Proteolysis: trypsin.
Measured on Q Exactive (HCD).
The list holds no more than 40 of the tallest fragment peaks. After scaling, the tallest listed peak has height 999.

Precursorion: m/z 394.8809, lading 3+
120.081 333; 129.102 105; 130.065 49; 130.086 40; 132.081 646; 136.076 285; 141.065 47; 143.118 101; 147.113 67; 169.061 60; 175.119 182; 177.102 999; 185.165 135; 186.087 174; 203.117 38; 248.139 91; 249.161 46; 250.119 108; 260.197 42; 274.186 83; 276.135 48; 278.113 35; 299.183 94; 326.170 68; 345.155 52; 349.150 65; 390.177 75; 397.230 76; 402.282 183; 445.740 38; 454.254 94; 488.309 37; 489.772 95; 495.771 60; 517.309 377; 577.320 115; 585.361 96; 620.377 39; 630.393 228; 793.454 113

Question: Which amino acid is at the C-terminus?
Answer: R, that is, arginine.

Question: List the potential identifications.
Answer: [Carbamidomethyl]-FANYIDKVR (85%); something unlisted (15%)

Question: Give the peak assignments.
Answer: 177.102 a1+, 517.309 y4+, 120.081 immonium F, 136.076 immonium Y, 630.393 y5+, 402.282 y3+, 175.119 y1+, 186.087 internal AN, 793.454 y6+, 250.119 internal NY-CO, 489.772 y8++, 454.254 y7++, 248.139 a2+, 274.186 y2+, 397.230 y6++, 390.177 b3+, 349.150 internal ANY, 276.135 b2+, 445.740 y7-NH3++, 278.113 internal NY

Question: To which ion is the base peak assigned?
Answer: That's a1+ at m/z 177.102, in other words the first residue (F), charge 1+, minus CO.

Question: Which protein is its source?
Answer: Vimentin (VIM, P08670), residues 114 to 122.

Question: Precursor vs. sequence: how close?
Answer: Using the theoretical m/z of 394.8804, one obtains an error of +1.3 ppm.